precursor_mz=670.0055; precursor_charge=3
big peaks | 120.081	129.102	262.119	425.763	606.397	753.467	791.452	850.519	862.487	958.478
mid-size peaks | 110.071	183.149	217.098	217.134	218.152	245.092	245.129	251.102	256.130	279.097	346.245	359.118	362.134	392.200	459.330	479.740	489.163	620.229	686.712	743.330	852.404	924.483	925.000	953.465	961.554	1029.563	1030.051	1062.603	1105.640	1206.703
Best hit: QVFFNDTVVPAENMLAGR
Confidence: 60%
Precursor neutral mass: 2006.995 Da
Peak assignments: imm F 120.08, y9²⁺ 479.74, b7 852.40, y9 958.48

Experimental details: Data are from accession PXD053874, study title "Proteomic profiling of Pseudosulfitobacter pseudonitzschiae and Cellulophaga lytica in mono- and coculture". The study covers Cellulophaga lytica and Pseudosulfitobacter pseudonitzschiae. Recorded for this sample: material: cells from agar colonies; medium: RMAR agar (1.2% agar). The protease used was trypsin. These are HCD spectra acquired on Orbitrap Exploris 480.